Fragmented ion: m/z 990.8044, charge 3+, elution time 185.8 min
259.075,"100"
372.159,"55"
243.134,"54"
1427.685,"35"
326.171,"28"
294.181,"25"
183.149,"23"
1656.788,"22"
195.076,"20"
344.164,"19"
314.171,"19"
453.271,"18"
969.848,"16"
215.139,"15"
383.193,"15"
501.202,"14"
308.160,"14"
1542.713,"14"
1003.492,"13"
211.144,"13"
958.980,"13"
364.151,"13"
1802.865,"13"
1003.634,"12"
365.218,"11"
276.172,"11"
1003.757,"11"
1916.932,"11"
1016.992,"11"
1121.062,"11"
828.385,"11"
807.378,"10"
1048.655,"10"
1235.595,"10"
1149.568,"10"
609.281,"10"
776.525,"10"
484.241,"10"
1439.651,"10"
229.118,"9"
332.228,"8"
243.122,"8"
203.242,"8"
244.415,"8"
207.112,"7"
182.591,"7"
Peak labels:
y2 +FK 294.181
y3 +A 365.218
y12 1427.685
y13 +D 1542.713
y15 +FL 1802.865
y19++ 1121.062
y20++ +G 1149.568
y22++ +AT 1235.595
b2 +(pyro)-QM(ox) 259.075
b3 +L 372.159
b4 +E 501.202
y2-H2O 276.172
b2-CH4SO 195.076
b3-CH4SO 308.160
a3 344.164
int PI-CO 183.149
int PI 211.144
int LE-CO 215.139
int ID 229.118
int LE 243.134
int LEA 314.171
int PID 326.171
int AYE 364.151
int GPID 383.193
Best candidate: (pyro)-QM(ox)LEATGPIDLFLDGEERLDAYEAFK
Confidence: 90%
Modified residues: cyclisation to pyroglutamate on the N-terminus and oxidation on M2
Molecular formula: C133H200N30O45S
Precursor error: -3.1 ppm
Cleavages seen: 10 of 25
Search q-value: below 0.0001
Order not fixed by the main ion series: Q1-M2, A5-T6, P8-L11, F12-L13, G15-E23, F25-K26

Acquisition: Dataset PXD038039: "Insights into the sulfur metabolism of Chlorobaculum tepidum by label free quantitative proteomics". The specimen is from Chlorobaculum tepidum TLS. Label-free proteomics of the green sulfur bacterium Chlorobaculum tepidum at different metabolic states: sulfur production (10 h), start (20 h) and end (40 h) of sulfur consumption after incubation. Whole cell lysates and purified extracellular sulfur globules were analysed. Protease: trypsin. Peptides were fragmented with HCD.